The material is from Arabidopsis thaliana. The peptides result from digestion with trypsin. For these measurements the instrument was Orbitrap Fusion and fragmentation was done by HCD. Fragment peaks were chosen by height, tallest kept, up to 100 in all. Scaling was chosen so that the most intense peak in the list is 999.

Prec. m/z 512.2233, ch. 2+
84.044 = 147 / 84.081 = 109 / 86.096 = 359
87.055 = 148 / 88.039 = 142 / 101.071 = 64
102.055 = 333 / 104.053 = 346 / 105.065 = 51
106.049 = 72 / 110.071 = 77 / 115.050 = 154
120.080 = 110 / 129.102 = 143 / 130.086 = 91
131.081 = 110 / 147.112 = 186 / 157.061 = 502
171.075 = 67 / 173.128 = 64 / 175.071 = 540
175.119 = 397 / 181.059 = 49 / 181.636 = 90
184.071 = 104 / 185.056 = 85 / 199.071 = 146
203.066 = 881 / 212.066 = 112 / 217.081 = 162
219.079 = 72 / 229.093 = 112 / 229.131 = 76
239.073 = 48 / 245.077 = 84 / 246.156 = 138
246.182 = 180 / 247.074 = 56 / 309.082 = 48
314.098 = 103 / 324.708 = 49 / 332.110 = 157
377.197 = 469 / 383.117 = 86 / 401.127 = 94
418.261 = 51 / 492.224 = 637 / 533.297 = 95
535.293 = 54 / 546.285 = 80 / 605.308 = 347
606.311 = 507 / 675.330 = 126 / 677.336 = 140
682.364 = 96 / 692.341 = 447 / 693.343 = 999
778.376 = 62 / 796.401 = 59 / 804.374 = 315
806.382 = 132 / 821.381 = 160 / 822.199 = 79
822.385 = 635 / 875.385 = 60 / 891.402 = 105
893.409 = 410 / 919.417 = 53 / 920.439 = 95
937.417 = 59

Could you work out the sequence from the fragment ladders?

A neutral mass of 1022.432 Da follows from the precursor at m/z 512.2233 with charge 2+.

The y series goes from the C-terminus, and its starting value is water plus a proton (19.018):
y1 175.119: +156.101 = R
y2 246.156: +71.037 = A
y3 377.197: +131.041 = M
y4 492.224: +115.027 = D
y5 605.308: +113.084 = L/I
y6 692.341: +87.033 = S
y7 821.381: +129.040 = E
Remaining mass between the last y ion and MH+: 202.06 = tentatively A + M, or C + V, or D + S, order unknown

In the b series, reading runs from the N-terminus and begins at a proton (1.007):
b2 203.066: +202.059 = tentatively A + M, or C + V, or D + S, order unknown
b3 332.110: +129.044 = E

So far the sequence reads (202.059 Da)ESLDMAR, with masses in place of the unread parts. Any L could be I.

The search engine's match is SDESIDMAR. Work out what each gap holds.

- SD: calculated 202.059, observed 202.059
Total: 1022.434 Da calculated, 1022.432 Da from the precursor.

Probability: 0.99
Assignments: [(84.044, "E-18 immonium"), (86.096, "L/I immonium"), (88.039, "D immonium"), (102.055, "E immonium"), (104.053, "M immonium"), (175.071, "a2"), (175.119, "y1"), (185.056, "b2-18"), (203.066, "b2"), (229.131, "y2-17"), (246.156, "y2"), (314.098, "b3-18"), (332.110, "b3"), (377.197, "y3"), (401.127, "b4-18"), (492.224, "y4"), (605.308, "y5"), (692.341, "y6"), (821.381, "y7")]